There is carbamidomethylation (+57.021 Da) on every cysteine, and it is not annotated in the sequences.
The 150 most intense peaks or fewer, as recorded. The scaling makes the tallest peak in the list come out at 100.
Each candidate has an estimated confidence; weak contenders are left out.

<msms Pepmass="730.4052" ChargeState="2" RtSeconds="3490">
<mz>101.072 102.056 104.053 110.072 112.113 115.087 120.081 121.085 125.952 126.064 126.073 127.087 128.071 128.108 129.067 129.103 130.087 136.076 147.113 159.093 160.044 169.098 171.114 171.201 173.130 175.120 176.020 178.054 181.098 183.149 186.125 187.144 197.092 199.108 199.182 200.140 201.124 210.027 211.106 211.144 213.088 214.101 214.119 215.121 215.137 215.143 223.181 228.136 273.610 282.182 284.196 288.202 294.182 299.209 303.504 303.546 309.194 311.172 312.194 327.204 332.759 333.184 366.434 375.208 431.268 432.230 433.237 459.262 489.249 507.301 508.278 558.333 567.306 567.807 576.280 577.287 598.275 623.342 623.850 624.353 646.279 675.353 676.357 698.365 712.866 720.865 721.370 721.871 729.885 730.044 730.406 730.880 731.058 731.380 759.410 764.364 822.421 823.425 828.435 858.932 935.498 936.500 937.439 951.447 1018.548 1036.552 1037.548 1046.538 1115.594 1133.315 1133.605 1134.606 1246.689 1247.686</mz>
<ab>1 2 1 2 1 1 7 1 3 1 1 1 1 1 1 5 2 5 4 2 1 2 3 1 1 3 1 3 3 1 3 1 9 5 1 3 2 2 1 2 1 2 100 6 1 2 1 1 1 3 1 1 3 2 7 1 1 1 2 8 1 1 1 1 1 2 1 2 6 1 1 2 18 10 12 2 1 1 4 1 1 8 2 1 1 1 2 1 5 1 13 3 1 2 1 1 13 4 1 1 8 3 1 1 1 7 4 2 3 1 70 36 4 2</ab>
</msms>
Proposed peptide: VNIPTIFVSGGPMK 50%; VNIPTLFVSGGPMK 50%
Neutral mass: 1458.796 Da
Matched peaks (first sequence):
immonium M 104.05
immonium F 120.08
immonium F iso1 121.09
y1-H2O 129.10
y1-NH3 130.09
y1 147.11
internal PT-CO 171.11
internal PT-H2O 181.10
internal IP-CO 183.15
a2 186.13
b2-NH3 197.09
internal PT 199.11
internal NI-CO 200.14
internal IP 211.14
b2 214.12
b2 iso1 215.12
internal NI 228.14
internal IPT-H2O 294.18
a3 299.21
b3-H2O 309.19
internal IPT 312.19
b3 327.20
y3 375.21
y4 432.23
y4 iso1 433.24
internal PTIF 459.26
y5 489.25
b5-NH3 508.28
internal PTIFV 558.33
y11^2 567.31
y11^2 iso1 567.81
y6 576.28
y6 iso1 577.29
y12^2 623.85
y12^2 iso1 624.35
y7 675.35
y7 iso1 676.36
prec^2 730.41
y8 822.42
y8 iso1 823.43
y9 935.50
y9 iso1 936.50
y10-H2O 1018.55
y10 1036.55
y10 iso1 1037.55
y11-H2O 1115.59
y11 1133.61
y11 iso1 1134.61
y12 1246.69
y12 iso1 1247.69

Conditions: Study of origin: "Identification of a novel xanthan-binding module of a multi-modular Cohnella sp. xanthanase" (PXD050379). This one is from Cohnella sp. Protease for the digest: trypsin. MS/MS on Q Exactive HF, fragmentation by HCD.